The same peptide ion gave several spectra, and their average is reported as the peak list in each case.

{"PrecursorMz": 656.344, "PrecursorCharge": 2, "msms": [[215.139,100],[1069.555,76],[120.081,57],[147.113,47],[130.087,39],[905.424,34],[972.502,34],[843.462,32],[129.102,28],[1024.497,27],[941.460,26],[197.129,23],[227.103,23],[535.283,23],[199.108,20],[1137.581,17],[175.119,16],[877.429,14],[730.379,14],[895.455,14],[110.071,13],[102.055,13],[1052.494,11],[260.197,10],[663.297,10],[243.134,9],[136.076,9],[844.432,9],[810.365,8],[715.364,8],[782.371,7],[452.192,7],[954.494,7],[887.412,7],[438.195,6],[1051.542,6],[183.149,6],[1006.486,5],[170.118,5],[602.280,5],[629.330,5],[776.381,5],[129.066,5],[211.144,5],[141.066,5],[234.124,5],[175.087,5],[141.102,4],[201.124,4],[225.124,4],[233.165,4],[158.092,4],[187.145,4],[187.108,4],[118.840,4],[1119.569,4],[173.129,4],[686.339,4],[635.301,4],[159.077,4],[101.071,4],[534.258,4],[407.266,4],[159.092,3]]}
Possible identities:
1. ELPELTAEFIK and a sodium ion in place of a proton (+21.982 Da), position not fixed by the fragments, probability 0.99
From protein: Trigger factor (tig, P0A850)
Position in protein: 244-254
Protein's organism: Escherichia coli
Identified fragments: y1 (147.11), y2 (260.20), y3 (407.27), y5 (629.33), y6 (730.38), y7 (843.46), y8 (972.50), y9 (1069.56), y9(2+) (535.28), b2 (243.13), b8 (905.42), b9 (1052.49), y1-H2O (129.10), y1-NH3 (130.09), y8-H2O (954.49), y9-H2O (1051.54), b2-H2O (225.12), b8-H2O (887.41), a1 (102.06), a2 (215.14), a8 (877.43), a9 (1024.50), internal LP-CO (183.15), internal PE-CO (199.11), internal LP (211.14), internal PE (227.10), internal PELTAE(na) (663.30), immonium F (120.08)

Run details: Source organism: Escherichia coli. The technique used to fragment the peptides was HCD.